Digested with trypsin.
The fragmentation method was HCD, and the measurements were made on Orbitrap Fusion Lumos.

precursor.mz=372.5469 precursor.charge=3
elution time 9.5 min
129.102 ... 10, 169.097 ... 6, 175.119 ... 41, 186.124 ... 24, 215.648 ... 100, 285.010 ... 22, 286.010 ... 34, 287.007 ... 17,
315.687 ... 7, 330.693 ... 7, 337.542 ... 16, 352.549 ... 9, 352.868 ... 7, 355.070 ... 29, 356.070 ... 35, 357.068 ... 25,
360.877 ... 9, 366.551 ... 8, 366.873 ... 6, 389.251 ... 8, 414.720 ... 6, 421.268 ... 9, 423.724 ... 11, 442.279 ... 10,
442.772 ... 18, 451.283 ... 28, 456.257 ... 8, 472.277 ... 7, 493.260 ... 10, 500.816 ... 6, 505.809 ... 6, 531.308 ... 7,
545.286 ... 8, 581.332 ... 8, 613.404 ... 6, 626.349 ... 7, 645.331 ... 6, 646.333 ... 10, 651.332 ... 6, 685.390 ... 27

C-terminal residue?
Arginine, R.

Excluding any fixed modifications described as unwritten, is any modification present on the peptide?
No, nothing to report.

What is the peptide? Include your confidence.
IRADRDTIR
Match confidence: 99%

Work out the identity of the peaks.
y1+ 175.119; y3-H2O++ 186.124; y5++ 330.693; parent-NH3+++ 366.873; y3+ 389.251; b7++ 414.720; y7++ 423.724; b4+ 456.257; y8-NH3++ 493.260

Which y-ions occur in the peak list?
y1, y3, y5 and y7.